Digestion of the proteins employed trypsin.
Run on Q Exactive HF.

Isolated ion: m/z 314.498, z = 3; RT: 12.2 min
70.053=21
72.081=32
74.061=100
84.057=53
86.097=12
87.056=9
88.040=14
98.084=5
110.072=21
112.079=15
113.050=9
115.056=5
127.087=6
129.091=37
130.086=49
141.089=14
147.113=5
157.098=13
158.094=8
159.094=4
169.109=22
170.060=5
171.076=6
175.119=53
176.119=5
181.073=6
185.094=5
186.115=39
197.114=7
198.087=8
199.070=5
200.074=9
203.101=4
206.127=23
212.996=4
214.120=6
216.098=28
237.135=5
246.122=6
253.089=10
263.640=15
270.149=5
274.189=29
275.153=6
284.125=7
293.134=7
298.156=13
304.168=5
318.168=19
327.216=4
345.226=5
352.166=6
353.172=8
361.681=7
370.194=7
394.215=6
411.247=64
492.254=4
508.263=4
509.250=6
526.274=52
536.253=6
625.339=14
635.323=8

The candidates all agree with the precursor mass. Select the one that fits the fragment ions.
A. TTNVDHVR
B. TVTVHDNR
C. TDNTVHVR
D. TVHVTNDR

The answer is A, TTNVDHVR. Matching b and y ions: 9 for A, 1 for B, 4 for C and 1 for D.

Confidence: 0.99
Ions assigned:
72.081  imm(V)
74.061  a1+
87.056  imm(N)
88.040  imm(D)
110.072  imm(H)
158.094  y1-NH3+
175.119  y1+
185.094  b2-H2O+
198.087  internal-TN-H2O
203.101  b2+
206.127  y3++
214.120  internal-NV
216.098  internal-TN
237.135  internal-HV
263.640  y4++
274.189  y2+
304.168  y5-H2O++
361.681  y6-NH3++
370.194  y6++
394.215  y3-NH3+
411.247  y3+
508.263  y4-H2O+
509.250  y4-NH3+
526.274  y4+
625.339  y5+